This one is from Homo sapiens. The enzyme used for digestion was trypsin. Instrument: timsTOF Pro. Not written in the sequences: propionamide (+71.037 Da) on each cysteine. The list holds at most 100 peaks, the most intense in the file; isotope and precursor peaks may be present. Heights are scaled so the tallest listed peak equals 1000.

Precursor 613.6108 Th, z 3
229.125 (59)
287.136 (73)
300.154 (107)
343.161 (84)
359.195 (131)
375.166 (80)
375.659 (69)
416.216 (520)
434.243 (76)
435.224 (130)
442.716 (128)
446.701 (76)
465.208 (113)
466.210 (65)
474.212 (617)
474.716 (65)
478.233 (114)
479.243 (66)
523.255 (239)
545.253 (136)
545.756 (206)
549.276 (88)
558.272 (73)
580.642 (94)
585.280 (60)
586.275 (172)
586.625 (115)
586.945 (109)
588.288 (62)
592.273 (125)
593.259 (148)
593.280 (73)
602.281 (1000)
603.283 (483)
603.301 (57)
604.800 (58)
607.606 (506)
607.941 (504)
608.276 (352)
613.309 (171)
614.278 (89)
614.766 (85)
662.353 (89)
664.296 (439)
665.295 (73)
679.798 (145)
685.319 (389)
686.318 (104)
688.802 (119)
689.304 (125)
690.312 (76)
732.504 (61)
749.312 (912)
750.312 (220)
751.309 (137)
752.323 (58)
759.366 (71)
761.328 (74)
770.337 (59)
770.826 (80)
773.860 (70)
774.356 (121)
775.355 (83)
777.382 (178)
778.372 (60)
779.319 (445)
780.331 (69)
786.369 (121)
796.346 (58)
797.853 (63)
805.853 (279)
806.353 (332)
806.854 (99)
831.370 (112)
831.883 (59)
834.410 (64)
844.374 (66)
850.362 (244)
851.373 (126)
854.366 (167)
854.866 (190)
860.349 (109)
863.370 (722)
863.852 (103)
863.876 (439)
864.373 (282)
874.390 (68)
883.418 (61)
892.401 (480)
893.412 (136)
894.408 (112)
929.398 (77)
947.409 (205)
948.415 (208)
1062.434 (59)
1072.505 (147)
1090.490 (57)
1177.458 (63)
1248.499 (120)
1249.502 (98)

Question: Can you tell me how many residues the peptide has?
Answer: 17 residues.

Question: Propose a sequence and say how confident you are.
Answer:
1. LDAYKADDPTM(ox)GEGPDK, 0.99

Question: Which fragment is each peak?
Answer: 300.154 b3; 343.161 y7-CH4SO^2+; 359.195 y3; 375.166 y7^2+; 416.216 y4; 446.701 b8^2+; 465.208 y9-H2O^2+; 474.212 y9^2+; 474.716 y9^2+ isotope; 545.253 y5; 545.756 b10^2+; 592.273 precursor-CH4SO^3+; 602.281 y6; 603.283 y6 isotope; 607.606 precursor-H2O^3+; 607.941 precursor-H2O^3+ isotope; 608.276 precursor-H2O^3+ 2nd isotope; 662.353 b6; 679.798 y13-H2O^2+; 685.319 y7-CH4SO; 686.318 y7-CH4SO isotope; 688.802 y13^2+; 689.304 y13^2+ isotope; 749.312 y7; 750.312 y7 isotope; 751.309 y7 2nd isotope; 759.366 b7-H2O; 761.328 y14-H2O^2+; 770.337 y14^2+; 777.382 b7; 805.853 y15^2+; 806.353 y15^2+ isotope; 806.854 y15^2+ 2nd isotope; 831.370 y16-CH4SO^2+; 850.362 y8; 851.373 y8 isotope; 854.366 y16-H2O^2+; 854.866 y16-H2O^2+ isotope; 863.370 y16^2+; 863.876 y16^2+ isotope; 864.373 y16^2+ 2nd isotope; 874.390 b8-H2O; 883.418 y9-CH4SO; 892.401 b8; 893.412 b8 isotope; 894.408 b8 2nd isotope; 929.398 y9-H2O; 947.409 y9; 948.415 y9 isotope; 1062.434 y10; 1072.505 b10-H2O; 1090.490 b10; 1177.458 y11; 1248.499 y12; 1249.502 y12 isotope

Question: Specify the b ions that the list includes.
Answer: b3, b6, b7, b8 and b10.

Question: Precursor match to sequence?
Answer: Referenced to the computed m/z of 613.6086, the error is +3.6 ppm.

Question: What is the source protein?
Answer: Syntaxin-binding protein 1 (STXBP1, P61764), residues 209 to 225.

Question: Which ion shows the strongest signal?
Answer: m/z: 602.281 | Ion: y6 | Description: the last 6 residues (GEGPDK), charge 1+